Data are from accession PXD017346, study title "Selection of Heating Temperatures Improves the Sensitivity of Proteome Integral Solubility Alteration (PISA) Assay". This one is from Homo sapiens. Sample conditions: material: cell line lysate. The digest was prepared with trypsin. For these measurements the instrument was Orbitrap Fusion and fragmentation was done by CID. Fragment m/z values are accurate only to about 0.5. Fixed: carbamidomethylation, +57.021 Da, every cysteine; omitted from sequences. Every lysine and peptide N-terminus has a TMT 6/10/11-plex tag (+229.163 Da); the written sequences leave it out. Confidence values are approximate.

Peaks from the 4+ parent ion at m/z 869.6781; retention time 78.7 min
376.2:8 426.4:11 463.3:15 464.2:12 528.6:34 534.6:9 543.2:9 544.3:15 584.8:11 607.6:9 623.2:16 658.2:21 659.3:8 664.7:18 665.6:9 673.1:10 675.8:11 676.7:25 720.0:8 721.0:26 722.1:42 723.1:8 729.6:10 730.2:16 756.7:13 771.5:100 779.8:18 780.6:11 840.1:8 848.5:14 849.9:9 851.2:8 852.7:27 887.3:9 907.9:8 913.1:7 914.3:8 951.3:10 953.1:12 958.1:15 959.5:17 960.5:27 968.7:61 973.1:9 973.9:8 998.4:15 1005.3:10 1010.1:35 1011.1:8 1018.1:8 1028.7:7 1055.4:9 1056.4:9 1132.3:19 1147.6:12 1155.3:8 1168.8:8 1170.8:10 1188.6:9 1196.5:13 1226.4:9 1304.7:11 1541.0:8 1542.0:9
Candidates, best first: {"LWESPNVLCLVYDVTNEESFNNCSK": "99%"}
Formula: C147[13C]8H237N35[15N]2O49S2
Cleavages seen: 14 of 24
Source protein: Intraflagellar transport protein 27 homolog (IFT27, Q9BW83)
Location: 78-102
Neutral mass: 3474.683 Da
Matched peaks: 376.2 [y1] | 426.4 [y5++] | 463.3 [y2] | 528.6 [b7++] | 543.2 [y7++] | 623.2 [y3] | 658.2 [b3] | 659.3 [b3 M+1] | 729.6 [y10++] | 779.8 [y11++] | 851.2 [y5] | 852.7 [b12++] | 887.3 [y13++] | 959.5 [b14++ or y14-H2O++] | 968.7 [y14++] | 998.4 [y6] | 1010.1 [b15++] | 1018.1 [y15++] | 1055.4 [b7] | 1168.8 [b8] | 1196.5 [y8-H2O or b18++] | 1541.0 [b11]